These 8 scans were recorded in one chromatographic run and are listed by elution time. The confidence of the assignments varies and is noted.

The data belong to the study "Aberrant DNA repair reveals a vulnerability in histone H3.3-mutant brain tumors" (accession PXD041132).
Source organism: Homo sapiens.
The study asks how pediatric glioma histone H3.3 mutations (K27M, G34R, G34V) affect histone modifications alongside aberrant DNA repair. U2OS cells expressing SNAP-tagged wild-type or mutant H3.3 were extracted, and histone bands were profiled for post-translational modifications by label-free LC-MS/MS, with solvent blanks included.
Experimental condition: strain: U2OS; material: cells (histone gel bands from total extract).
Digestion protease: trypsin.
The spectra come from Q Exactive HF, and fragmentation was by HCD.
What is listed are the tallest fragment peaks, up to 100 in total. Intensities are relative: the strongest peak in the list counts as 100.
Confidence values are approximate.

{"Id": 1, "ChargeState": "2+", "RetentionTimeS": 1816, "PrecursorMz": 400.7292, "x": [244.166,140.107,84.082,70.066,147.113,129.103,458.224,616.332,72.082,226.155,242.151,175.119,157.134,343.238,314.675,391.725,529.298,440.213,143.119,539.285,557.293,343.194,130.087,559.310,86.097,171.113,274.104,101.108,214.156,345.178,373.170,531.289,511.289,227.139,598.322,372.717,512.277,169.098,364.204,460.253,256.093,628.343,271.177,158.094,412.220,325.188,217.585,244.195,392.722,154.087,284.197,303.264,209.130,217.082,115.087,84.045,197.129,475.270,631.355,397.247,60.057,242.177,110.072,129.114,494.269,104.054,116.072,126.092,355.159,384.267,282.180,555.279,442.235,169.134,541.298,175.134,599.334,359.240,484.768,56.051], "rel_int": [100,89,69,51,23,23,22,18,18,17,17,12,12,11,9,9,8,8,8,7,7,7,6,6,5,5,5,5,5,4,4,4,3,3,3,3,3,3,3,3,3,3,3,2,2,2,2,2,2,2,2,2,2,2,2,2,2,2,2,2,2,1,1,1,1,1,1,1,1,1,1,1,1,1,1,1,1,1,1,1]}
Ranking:
  K[Propionyl]GTDVPK | 0.75
  [Propionyl]-KGTDVPK | 0.10
Annotation, assuming the first:
y2	244.166
immonium K-NH3	84.082
immonium P	70.066
y1	147.113
y1-H2O	129.103
b4	458.224
y6	616.332
immonium V	72.082
y2-H2O	226.155
b2	242.151
a1	157.134
y3	343.238
parent-H2O^2	391.725
a5	529.298
b4-H2O	440.213
b5-H2O	539.285
b5	557.293
y1-NH3	130.087
y5	559.310
int(GTD)	274.104
immonium K	101.108
a2	214.156
int(GTDV)	373.170
y2-NH3	227.139
y6-H2O	598.322
int(GTD-H2O)	256.093
b3-H2O	325.188
int(TD)	217.082
int(VP)	197.129
int(VP-CO)	169.134
y5-H2O	541.298

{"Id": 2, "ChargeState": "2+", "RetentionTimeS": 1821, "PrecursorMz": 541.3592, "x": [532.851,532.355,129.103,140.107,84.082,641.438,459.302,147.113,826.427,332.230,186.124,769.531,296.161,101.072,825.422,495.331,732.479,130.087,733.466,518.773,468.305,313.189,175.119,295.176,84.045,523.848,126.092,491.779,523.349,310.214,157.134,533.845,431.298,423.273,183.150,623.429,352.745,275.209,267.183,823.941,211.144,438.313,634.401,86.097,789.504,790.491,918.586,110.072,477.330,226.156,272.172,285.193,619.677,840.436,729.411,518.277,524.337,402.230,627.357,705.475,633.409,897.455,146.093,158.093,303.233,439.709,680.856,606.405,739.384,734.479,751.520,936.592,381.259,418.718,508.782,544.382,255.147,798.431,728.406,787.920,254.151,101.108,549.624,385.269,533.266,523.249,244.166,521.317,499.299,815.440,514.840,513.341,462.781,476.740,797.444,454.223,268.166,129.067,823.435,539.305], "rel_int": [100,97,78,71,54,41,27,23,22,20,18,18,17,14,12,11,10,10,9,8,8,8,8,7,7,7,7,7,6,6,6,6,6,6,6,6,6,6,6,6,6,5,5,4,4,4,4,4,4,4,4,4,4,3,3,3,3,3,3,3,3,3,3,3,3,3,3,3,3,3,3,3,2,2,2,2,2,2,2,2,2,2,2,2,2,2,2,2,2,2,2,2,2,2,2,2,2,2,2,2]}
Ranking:
  QK[Propionyl]KPLVGKK | 0.90
Bonds covered: 8 of 8
Annotation:
parent-NH3^2	532.851
parent-H2O^2	532.355
y1-H2O	129.103
immonium K-NH3	84.082
y6	641.438
b8-H2O^2	459.302
y1	147.113
y3	332.230
int(GK)	186.124
y7	769.531
b2-NH3	296.161
a1	101.072
int(PLVGK)	495.331
b6-H2O	732.479
y1-NH3	130.087
b6-NH3	733.466
b8^2	468.305
b2	313.189
b2-H2O	295.176
immonium Q-NH3	84.045
int(PLV)	310.214
y4	431.298
b3-H2O	423.273
int(PL-CO)	183.150
y2	275.209
int(PL)	211.144
b5-NH3	634.401
immonium L/I	86.097
b7-H2O	789.504
b7-NH3	790.491
b8-NH3	918.586
y8^2	477.330
int(KP)	226.156
a2	285.193
b5-H2O	633.409
y5	544.382
immonium K	101.108
y7^2	385.269

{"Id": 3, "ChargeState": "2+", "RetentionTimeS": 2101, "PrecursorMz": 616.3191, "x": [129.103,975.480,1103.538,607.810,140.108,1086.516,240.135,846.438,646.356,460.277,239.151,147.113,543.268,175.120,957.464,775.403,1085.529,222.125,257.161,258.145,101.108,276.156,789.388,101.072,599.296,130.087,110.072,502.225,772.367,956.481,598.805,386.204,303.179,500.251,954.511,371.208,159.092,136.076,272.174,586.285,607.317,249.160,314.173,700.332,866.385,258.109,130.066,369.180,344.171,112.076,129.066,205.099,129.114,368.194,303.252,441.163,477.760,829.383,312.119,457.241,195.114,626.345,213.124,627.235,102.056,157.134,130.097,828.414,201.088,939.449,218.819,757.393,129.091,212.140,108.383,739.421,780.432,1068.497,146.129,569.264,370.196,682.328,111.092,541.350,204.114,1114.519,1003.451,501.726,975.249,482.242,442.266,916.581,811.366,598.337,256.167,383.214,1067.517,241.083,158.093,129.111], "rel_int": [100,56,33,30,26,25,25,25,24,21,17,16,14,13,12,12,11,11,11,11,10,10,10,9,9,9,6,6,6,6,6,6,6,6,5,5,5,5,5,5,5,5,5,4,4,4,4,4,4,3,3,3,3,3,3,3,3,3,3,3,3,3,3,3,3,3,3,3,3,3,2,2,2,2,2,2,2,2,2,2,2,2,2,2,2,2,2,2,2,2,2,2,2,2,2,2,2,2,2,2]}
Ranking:
  KQEAEWK[Propionyl]EK | 0.90
Bonds covered: 8 of 8
Annotation:
y1-H2O	129.103
y7	975.480
y8	1103.538
parent-NH3^2	607.810
y8-NH3	1086.516
b2-NH3	240.135
y6	846.438
y4	646.356
y3	460.277
b2-H2O	239.151
y1	147.113
b8^2	543.268
y7-H2O	957.464
y5	775.403
b8	1085.529
b2	257.161
y2-H2O	258.145
a1	101.108
y2	276.156
immonium Q	101.072
y1-NH3	130.087
b6	772.367
b7	956.481
b3	386.204
int(EWK[Propionyl])	500.251
int(WK[Propionyl])	371.208
immonium W	159.092
b5	586.285
parent-H2O^2	607.317
int(K[Propionyl]E)	314.173
int(QE)	258.109
b3-NH3	369.180
b3-H2O	368.194
b4	457.241
immonium E	102.056
int(EA)	201.088
y5-H2O	757.393
b8-NH3	1068.497
int(EWK[Propionyl]-H2O)	482.242
y3-H2O	442.266
b8-H2O	1067.517

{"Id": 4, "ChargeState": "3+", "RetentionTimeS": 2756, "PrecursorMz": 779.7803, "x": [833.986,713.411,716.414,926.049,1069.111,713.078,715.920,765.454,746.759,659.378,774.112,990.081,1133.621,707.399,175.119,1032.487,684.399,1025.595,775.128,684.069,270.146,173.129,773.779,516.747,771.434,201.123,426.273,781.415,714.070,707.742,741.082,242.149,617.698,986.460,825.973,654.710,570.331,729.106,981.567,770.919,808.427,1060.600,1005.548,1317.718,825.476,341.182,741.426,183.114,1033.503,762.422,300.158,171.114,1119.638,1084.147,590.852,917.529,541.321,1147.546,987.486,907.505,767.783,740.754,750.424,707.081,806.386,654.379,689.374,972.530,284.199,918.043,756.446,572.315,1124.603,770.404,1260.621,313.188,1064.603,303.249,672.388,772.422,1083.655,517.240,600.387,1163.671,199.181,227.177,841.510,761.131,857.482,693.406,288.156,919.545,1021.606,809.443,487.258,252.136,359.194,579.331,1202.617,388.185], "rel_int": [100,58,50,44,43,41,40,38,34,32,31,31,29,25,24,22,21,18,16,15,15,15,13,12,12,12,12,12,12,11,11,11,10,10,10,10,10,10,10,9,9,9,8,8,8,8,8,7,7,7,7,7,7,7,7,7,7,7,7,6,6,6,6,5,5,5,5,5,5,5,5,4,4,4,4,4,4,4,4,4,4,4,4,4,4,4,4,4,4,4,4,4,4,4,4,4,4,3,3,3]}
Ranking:
  VTSAQK[Propionyl]HVLHVQLNRPNK[Propionyl]R | 0.90
Bonds covered: 13 of 18
Annotation:
y13^2	833.986
y17^3+i	713.411
y14^2	926.049
y17^2	1069.111
y17^3	713.078
y11^2	715.920
y12^2	765.454
y18^3	746.759
y10^2	659.378
parent-NH3^3	774.112
y15^2	990.081
y11-NH3^2	707.399
y1	175.119
y16^3+i	684.399
y16^2	1025.595
y16^3	684.069
b3-H2O	270.146
a2	173.129
parent-H2O^3	773.779
b2	201.123
int(QL)	242.149
y13-NH3^2+i	825.973
y4	570.331
y15-NH3^2	981.567
b7	808.427
y17-NH3^2	1060.600
y13-NH3^2	825.476
b4-H2O	341.182
b2-H2O	183.114
y18^2	1119.638
y9^2	590.852
y14-NH3^2	917.529
y8^2	541.321
b8	907.505
int(QK[Propionyl])	313.188
y8-NH3	1064.603
y9-NH3	1163.671
b3	288.156
b5	487.258
b4	359.194
b10^2	579.331
int(TSAQ)	388.185

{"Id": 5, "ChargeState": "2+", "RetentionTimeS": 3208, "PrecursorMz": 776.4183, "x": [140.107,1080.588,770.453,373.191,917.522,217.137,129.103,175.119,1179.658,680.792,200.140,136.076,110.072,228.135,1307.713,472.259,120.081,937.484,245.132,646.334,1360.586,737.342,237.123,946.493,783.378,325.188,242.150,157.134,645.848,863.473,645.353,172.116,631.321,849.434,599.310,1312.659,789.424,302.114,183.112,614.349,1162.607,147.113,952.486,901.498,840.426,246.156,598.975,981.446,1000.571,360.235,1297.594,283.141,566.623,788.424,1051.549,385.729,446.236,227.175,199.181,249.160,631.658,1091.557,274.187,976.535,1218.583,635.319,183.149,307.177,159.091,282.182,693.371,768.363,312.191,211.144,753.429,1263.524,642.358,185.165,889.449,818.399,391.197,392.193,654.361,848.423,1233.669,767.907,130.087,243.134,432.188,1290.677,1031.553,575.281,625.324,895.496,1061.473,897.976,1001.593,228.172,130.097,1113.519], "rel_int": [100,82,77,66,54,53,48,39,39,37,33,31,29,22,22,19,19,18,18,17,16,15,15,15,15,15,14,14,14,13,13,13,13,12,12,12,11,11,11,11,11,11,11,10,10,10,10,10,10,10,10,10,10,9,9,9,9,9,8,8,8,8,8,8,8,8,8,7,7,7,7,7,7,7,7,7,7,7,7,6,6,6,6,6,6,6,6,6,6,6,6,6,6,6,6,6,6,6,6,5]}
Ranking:
  MIQVYFPK[Propionyl]EGRK | 0.90
Bonds covered: 8 of 11
Annotation:
y8	1080.588
y6	770.453
b3	373.191
y7	917.522
a2	217.137
y1-H2O	129.103
y9	1179.658
immonium Y	136.076
y10	1307.713
b4	472.259
immonium F	120.081
b2	245.132
y10-NH3^2	645.848
y10-H2O^2	645.353
y1	147.113
y3	360.235
y6^2	385.729
b5	635.319
y6-NH3	753.429
int(QVY)	391.197
y10^2	654.361
parent-NH3^2	767.907
y1-NH3	130.087
y10-NH3	1290.677
b10^2	625.324

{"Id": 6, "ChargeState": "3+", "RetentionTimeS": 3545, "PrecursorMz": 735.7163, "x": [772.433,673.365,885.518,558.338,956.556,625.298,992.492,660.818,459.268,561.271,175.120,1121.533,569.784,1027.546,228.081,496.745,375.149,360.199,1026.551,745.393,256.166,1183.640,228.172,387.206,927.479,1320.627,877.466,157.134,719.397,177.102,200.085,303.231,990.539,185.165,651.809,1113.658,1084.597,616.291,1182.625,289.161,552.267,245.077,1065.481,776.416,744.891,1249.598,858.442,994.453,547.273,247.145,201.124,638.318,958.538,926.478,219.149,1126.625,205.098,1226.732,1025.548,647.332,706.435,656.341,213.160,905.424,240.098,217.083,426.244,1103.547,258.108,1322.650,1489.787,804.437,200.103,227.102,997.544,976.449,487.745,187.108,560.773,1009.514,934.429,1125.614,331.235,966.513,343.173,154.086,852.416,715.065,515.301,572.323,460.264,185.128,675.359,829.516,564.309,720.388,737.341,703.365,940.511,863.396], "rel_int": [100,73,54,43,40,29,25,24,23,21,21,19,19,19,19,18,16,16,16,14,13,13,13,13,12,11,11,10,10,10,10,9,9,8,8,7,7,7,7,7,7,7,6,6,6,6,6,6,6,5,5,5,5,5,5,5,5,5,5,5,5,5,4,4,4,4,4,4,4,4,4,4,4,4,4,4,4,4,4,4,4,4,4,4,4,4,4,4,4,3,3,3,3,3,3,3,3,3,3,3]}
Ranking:
  K[Propionyl]AMKGFGTDEQAIVDVVANR | 0.85
Bonds covered: 18 of 19
Annotation:
y7	772.433
y6	673.365
y8	885.518
y5	558.338
y9	956.556
b11^2	625.298
b9	992.492
b12^2	660.818
y4	459.268
b10^2	561.271
y1	175.120
b10	1121.533
b9^2	496.745
y3	360.199
b2	256.166
a2	228.172
b3	387.206
b12	1320.627
b8	877.466
a1	157.134
b6	719.397
int(GF-CO)	177.102
int(IV-CO)	185.165
b12-H2O^2	651.809
b11-H2O^2	616.291
y2	289.161
b10-H2O^2	552.267
int(DE)	245.077
b7	776.416
b11	1249.598
int(GF)	205.098
y6-NH3	656.341
int(IV)	213.160
int(EQ-H2O)	240.098
int(TD)	217.083
int(EQ)	258.108
int(QA)	200.103
b9-H2O^2	487.745
y3-NH3	343.173
b4	515.301
b5	572.323
int(AI)	185.128

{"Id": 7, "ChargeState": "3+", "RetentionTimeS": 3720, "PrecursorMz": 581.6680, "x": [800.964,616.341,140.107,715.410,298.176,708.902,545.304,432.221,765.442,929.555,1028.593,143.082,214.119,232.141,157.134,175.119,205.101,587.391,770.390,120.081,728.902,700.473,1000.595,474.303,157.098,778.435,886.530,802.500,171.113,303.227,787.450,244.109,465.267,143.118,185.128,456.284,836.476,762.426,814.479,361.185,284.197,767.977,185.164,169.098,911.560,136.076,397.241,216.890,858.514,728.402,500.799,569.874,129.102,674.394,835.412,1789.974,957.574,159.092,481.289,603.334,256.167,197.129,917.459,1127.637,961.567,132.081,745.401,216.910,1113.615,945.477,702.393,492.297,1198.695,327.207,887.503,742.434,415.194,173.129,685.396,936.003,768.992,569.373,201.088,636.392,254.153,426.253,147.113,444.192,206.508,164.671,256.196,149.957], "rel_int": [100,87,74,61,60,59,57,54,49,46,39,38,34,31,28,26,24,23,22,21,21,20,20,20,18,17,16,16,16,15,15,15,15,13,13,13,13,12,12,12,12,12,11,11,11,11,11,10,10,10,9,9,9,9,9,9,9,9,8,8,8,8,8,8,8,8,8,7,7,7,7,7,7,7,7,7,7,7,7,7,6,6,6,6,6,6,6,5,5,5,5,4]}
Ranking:
  AAALFRDK[Propionyl]VVALAEGR | 0.90
Bonds covered: 14 of 15
Annotation:
y14^2	800.964
y6	616.341
y7	715.410
y12^2	708.902
y5	545.304
y4	432.221
y13^2	765.442
b9	1028.593
b2	143.082
b3	214.119
y2	232.141
int(AL-CO)	157.134
y1	175.119
immonium F	120.081
a9	1000.595
int(VA)	171.113
b8^2	465.267
int(VA-CO)	143.118
int(AL)	185.128
y15^2	836.476
y8	814.479
y3	361.185
int(K[Propionyl]V)	284.197
int(AAL)	256.167
b7	745.401
y10	1113.615
b11	1198.695
b4	327.207
y4-NH3	415.194
int(AE)	201.088

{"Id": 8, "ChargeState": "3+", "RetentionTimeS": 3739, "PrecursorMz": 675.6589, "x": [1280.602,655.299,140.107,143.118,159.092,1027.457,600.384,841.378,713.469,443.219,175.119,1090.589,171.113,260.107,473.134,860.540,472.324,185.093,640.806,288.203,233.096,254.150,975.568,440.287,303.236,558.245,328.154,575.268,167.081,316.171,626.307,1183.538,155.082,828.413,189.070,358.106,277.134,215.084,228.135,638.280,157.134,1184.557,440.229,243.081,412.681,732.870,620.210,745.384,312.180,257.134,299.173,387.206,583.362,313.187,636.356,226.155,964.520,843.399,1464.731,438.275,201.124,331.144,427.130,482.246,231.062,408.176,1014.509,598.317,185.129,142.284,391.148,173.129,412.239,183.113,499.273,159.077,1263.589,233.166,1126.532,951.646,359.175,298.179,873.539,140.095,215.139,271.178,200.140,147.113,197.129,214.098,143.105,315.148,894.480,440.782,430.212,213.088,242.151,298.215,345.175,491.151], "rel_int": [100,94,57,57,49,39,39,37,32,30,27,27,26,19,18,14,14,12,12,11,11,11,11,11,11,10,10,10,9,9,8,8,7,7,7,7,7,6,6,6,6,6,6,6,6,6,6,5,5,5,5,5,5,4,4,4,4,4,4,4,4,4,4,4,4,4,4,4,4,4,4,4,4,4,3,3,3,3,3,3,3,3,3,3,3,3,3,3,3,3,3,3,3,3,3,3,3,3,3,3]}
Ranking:
  AVMGAMK[Propionyl]PGVWWPDMHR | 0.90
Bonds covered: 14 of 16
Annotation:
y10	1280.602
y5	655.299
a2	143.118
immonium W	159.092
y7	1027.457
y6	841.378
y3	443.219
y1	175.119
b2	171.113
int(MGA)	260.107
int(PD-CO)	185.093
y10^2	640.806
int(PGV)	254.150
y4	558.245
y5^2	328.154
int(MK[Propionyl])	316.171
int(PGVWW)	626.307
y9	1183.538
int(PG)	155.082
int(MG)	189.070
int(PGVW)	440.229
y6-NH3^2	412.681
y11^2	732.870
y2	312.180
int(AMK[Propionyl])	387.206
y11	1464.731
int(K[Propionyl]PGV)	438.275
int(MGAM)	391.148
y8	1126.532
b4	359.175
b5	430.212
int(PD)	213.088